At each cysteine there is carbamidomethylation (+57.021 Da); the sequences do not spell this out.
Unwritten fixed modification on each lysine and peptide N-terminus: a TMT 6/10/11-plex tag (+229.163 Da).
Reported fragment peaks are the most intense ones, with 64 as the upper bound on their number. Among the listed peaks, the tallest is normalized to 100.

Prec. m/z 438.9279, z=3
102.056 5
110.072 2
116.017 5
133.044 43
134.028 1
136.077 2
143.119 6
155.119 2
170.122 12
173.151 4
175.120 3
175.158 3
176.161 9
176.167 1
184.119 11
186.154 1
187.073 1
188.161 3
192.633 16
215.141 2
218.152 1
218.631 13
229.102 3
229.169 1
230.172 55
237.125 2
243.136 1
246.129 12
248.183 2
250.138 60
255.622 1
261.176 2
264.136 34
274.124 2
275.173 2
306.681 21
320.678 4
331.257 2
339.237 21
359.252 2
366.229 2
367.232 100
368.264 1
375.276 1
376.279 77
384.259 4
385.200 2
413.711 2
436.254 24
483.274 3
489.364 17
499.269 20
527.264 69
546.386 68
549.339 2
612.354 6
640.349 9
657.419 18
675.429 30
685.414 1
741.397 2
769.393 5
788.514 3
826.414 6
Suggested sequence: HCLEGLK
Estimated confidence: 0.99
Modified residues: only the fixed ones
Molecular formula: C52[13C]8H101N13[15N]2O15S
Calculated monoisotopic mass: 1313.7531 Da
Explained intensity: 74%
Bond coverage: 6 of 6
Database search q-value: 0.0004
Organism: Desulfitobacterium hafniense
Ions assigned: 376.279 -> y1, 489.364 -> y2, 546.386 -> y3, 675.429 -> y4, 788.514 -> y5, 367.232 -> b1, 184.119 -> b1++, 527.264 -> b2, 264.136 -> b2++, 640.349 -> b3, 320.678 -> b3++, 769.393 -> b4, 385.200 -> b4++, 826.414 -> b5, 413.711 -> b5++, 359.252 -> y1-NH3, 657.419 -> y4-H2O, 339.237 -> a1, 499.269 -> a2, 612.354 -> a3, 741.397 -> a4, 187.073 -> internal EG, 215.141 -> internal LE-CO, 243.136 -> internal LE, 246.129 -> internal CL-CO, 274.124 -> internal CL, 102.056 -> E immonium, 110.072 -> H immonium, 133.044 -> C(cam) immonium, 230.172 -> whole tag

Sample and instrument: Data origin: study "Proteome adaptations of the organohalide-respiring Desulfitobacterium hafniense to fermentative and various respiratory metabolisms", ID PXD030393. The sample was obtained from Desulfitobacterium hafniense DCB-2. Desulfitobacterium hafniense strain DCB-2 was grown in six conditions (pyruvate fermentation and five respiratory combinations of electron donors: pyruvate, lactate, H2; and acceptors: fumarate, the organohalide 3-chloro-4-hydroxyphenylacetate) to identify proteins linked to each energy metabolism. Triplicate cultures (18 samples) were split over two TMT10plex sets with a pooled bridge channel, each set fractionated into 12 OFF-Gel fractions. Sample details: strain: DCB-2; material: cells; extract: OFF-Gel peptide fraction; fraction: 09. For digestion, trypsin was used. Fragmentation: HCD; instrument: Orbitrap Fusion Lumos.